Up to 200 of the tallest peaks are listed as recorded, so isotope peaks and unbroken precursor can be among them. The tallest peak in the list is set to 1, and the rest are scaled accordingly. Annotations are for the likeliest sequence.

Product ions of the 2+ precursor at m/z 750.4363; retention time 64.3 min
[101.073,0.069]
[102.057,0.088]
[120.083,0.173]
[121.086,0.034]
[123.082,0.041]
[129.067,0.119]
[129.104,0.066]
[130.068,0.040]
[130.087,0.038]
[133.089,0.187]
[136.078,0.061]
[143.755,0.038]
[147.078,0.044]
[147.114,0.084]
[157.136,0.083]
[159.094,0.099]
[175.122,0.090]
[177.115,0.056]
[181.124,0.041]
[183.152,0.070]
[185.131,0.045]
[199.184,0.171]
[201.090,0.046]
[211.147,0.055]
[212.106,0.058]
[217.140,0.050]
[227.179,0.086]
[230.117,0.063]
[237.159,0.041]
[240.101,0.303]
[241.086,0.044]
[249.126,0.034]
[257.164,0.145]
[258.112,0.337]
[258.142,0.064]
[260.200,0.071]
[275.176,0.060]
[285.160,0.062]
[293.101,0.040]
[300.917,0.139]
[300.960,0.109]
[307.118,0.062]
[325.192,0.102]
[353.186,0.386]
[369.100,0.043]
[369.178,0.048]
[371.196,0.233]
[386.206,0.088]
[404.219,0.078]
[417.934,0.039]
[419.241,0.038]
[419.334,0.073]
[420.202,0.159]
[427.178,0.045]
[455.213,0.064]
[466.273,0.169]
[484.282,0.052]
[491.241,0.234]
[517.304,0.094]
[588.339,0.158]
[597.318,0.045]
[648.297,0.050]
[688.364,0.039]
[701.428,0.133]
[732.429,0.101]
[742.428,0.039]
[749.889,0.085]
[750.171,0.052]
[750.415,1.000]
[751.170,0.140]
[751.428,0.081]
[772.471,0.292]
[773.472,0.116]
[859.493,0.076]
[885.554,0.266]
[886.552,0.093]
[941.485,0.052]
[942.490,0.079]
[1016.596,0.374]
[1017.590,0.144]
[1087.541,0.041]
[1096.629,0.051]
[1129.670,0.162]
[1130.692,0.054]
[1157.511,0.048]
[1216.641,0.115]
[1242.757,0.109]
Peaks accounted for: 101.073 (immonium Q), 102.057 (a1), 129.104 (y1-H2O), 130.087 (y1-NH3), 147.114 (y1), 157.136 (int LA-CO), 185.131 (int LA), 199.184 (int LL-CO), 227.179 (int LL), 230.117 (a2), 240.101 (b2-H2O), 241.086 (b2-NH3), 257.164 (y2-H2O), 258.112 (b2), 258.142 (y2-NH3), 275.176 (y2), 353.186 (b3-H2O), 371.196 (b3), 386.206 (y3-H2O), 404.219 (y3), 466.273 (b4-H2O), 484.282 (b4), 517.304 (y4), 588.339 (y5), 597.318 (b5-H2O), 701.428 (y6), 772.471 (y7), 773.472 (y7 13C), 885.554 (y8), 886.552 (y8 13C), 1016.596 (y9), 1129.670 (y10), 1242.757 (y11)
Candidate: EQLLMLAIALEQK
P(correct): 90%
Modifications: none | Elemental formula: C67H118N16O20S | Precursor error: +10.1 ppm | Share of listed intensity explained: 48% | Bond coverage: 11 of 12 | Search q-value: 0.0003 | Precursor neutral mass: 1498.858 Da

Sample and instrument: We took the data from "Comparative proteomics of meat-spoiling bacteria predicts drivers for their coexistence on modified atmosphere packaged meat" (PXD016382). Cells lysed in 8 M urea by bead beating, reduced (DTT), alkylated (chloroacetamide), trypsin digested, desalted; nanoLC C18 50 min gradient on Q Exactive HF-X, DDA, HCD, positive mode, label-free quantification. Sample conditions: material: bacterial cells; medium: meat simulation medium; time: exponential growth phase. Protease: trypsin. The peptide ions were fragmented by HCD; the mass spectrometer was Q Exactive HF-X.